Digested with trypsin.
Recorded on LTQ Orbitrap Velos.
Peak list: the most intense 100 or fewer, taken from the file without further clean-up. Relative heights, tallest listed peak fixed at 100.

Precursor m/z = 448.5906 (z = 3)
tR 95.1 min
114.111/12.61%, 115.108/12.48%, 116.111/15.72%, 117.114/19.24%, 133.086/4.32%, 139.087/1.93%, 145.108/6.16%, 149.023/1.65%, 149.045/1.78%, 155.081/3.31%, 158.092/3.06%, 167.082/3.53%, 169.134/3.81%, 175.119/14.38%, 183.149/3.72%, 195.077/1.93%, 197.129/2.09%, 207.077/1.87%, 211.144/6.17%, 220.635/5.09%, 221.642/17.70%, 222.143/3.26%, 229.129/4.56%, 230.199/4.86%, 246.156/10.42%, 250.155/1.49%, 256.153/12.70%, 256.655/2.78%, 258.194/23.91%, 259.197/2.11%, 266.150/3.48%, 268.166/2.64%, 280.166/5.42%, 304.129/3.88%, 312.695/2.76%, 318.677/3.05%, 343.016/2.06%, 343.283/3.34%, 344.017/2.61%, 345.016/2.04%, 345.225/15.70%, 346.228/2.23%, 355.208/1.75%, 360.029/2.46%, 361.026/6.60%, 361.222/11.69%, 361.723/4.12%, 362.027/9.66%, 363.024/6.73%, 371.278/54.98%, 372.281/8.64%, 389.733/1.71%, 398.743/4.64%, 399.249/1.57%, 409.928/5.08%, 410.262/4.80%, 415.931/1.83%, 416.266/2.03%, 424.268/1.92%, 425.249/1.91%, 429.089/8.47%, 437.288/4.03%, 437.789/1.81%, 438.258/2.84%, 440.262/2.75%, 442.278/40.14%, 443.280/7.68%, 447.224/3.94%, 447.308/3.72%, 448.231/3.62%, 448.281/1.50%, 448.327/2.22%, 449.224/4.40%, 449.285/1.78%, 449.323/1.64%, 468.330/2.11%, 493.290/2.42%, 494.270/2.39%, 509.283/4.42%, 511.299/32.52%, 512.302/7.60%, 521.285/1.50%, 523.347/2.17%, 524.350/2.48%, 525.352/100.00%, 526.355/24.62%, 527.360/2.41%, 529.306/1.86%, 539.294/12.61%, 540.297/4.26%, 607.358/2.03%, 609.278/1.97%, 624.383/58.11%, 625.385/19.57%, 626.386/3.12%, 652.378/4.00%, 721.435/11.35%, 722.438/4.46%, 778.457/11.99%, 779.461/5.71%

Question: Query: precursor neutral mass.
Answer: Neutral mass: 1342.750 Da; formula: (m/z − 1.00728) × 3.

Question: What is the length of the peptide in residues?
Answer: It contains 11 residues.

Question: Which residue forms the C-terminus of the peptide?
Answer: R, that is, arginine.

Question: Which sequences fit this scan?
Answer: (itraq4)-LIPGPLS(ph)PVAR
Match probability: 99%

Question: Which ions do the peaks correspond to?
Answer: 175.119 (y1); 246.156 (y2); 345.225 (y3); 442.278 (y4); 221.642 (y4^2); 609.278 (y5); 258.194 (b1); 371.278 (b2); 468.330 (b3); 525.352 (b4); 158.092 (y1-17); 229.129 (y2-17); 424.268 (y4-18); 425.249 (y4-17); 511.299 (y5-98); 256.153 (y5-98^2); 624.383 (y6-98); 312.695 (y6-98^2); 721.435 (y7-98); 361.222 (y7-98^2); 778.457 (y8-98); 389.733 (y8-98^2); 438.258 (y9-98^2); 230.199 (a1); 343.283 (a2); 415.931 (p-98^3); 155.081 (int PG); 169.134 (int PV-28); 183.149 (int IP-28); 197.129 (int PV); 211.144 (int IP); 268.166 (int IPG); 145.108 (whole tag); 114.111 (tag reporter); 115.108 (tag reporter); 116.111 (tag reporter); 117.114 (tag reporter); 222.143 (y4^2 isotope); 256.655 (y5-98^2 isotope); 259.197 (b1 isotope); 346.228 (y3 isotope); 361.723 (y7-98^2 isotope); 372.281 (b2 isotope); 416.266 (p-98^3 isotope); 443.280 (y4 isotope); 512.302 (y5-98 isotope); 526.355 (b4 isotope); 527.360 (b4 2nd isotope); 625.385 (y6-98 isotope); 626.386 (y6-98 2nd isotope); 722.438 (y7-98 isotope); 779.461 (y8-98 isotope)